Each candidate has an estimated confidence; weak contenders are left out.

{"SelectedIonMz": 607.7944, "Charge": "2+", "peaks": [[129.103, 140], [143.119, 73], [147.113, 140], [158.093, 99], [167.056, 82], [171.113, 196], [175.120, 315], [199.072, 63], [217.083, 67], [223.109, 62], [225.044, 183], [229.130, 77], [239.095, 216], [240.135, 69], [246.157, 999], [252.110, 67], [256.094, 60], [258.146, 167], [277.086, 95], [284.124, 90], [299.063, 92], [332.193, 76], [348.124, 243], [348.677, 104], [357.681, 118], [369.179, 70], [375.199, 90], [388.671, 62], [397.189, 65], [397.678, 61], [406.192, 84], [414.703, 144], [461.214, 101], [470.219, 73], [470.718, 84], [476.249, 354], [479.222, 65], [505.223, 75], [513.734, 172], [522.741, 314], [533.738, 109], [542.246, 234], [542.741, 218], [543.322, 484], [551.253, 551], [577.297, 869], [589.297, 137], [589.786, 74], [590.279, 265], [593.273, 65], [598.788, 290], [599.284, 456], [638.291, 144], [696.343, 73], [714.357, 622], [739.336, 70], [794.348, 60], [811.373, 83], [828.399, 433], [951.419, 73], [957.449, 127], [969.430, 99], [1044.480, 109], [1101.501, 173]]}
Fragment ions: y1 +R (175.120), y2 +A (246.157), y3 +E (375.199), y4 +T (476.249), y5 +T (577.297), y6 +H (714.357), y6^2 (357.681), y7 +N (828.399), y7^2 (414.703), y8 +E (957.449), y8^2 (479.222), y9 +S (1044.480), y9^2 (522.741), y10 +G (1101.501), y10^2 (551.253), b2 +LG (171.113), b3 +S (258.146), b6 +ENH (638.291), b7 +T (739.336), b9 +TE (969.430), y1-NH3 (158.093), y2-NH3 (229.130), y6-H2O (696.343), y6-H2O^2 (348.677), y7-NH3 (811.373), y7-NH3^2 (406.192), y8-H2O^2 (470.219), y9-H2O^2 (513.734), y10-H2O^2 (542.246), y10-NH3^2 (542.741), b3-H2O (240.135), b4-H2O (369.179), b9-H2O (951.419), a2 (143.119), prec-H2O^2 (598.788), prec-NH3^2 (599.284), int SE-H2O (199.072), int SE (217.083), int NH (252.110), y8-H2O^2 isotope (470.718)
Leading candidate: LGSENHTTEAR
P(correct): 99%
Formula: C48H79N17O20
Precursor mass error: +4.5 ppm
Bond coverage: 10 of 10
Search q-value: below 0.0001
Measured neutral mass: 1213.574 Da
Residues the ladder does not order: none

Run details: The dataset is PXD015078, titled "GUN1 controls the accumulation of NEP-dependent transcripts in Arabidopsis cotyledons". Material from Arabidopsis thaliana was analysed. Sample conditions: strain: Col-0; genotype: wild type; material: seedlings (cotyledons); treatment: lincomycin; time: 6 days after sowing; extract: soluble protein fraction. Proteins were digested with trypsin. The instrument was Q Exactive.